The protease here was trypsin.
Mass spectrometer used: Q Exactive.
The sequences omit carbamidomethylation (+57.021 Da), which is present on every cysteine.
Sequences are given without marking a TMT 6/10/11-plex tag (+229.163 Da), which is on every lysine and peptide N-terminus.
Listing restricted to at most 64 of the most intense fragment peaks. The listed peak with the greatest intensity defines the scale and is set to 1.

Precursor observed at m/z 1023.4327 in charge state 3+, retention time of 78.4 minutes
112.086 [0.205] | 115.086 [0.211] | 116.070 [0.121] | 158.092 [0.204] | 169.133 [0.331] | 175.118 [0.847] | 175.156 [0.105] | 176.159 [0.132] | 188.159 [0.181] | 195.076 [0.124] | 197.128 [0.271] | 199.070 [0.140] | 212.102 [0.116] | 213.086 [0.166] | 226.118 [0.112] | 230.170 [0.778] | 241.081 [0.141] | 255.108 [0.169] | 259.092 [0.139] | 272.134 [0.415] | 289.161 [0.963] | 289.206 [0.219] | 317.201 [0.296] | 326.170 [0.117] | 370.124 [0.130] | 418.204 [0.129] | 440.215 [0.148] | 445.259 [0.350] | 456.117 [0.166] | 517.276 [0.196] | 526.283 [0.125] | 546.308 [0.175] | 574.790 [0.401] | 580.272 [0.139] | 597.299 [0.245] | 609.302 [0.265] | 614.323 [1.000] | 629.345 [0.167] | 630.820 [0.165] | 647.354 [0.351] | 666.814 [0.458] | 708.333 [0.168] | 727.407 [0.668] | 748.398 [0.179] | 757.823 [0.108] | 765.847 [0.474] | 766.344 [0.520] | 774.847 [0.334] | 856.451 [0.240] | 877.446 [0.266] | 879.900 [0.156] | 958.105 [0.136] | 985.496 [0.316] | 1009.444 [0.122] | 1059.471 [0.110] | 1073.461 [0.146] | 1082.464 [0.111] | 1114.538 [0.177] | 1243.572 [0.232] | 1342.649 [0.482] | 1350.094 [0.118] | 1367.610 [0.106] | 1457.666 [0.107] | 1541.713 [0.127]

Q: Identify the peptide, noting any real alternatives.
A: SQTTTERDS[Phospho]DT[Phospho]DVEEEELPVENR
Match probability: 99%

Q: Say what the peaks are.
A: 112.086 [imm(R-NH3)] | 158.092 [y1-NH3] | 169.133 [int. PV-CO] | 175.118 [y1] | 197.128 [int. PV] | 230.170 [cleaved tag] | 241.081 [int. EE-H2O] | 259.092 [int. EE] | 272.134 [y2-NH3] | 289.161 [y2] | 289.206 [a1] | 317.201 [b1] | 326.170 [int. PVE] | 418.204 [y3] | 440.215 [int. PVEN] | 445.259 [b2] | 517.276 [y4] | 546.308 [b3] | 574.790 [b8++] | 597.299 [y5-NH3] | 609.302 [b9-H3PO4++] | 614.323 [y5] | 629.345 [b4-H2O] | 647.354 [b4] | 666.814 [b10-H3PO4++] | 727.407 [y6] | 748.398 [b5] | 856.451 [y7] | 877.446 [b6] | 985.496 [y8] | 1114.538 [y9] | 1243.572 [y10] | 1342.649 [y11] | 1457.666 [y12]

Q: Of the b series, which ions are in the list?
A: b1, b2, b3, b4, b5, b6 and b8.

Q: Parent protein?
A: Mediator of DNA damage checkpoint protein 1 (MDC1, Q14676), residues 445 to 467.

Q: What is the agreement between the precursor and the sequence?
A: Using the theoretical m/z of 1023.4322, one obtains an error of +0.5 ppm.

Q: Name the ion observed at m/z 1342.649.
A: m/z 1342.649, ion y11, the last 11 residues (VEEEELPVENR), charge 1+.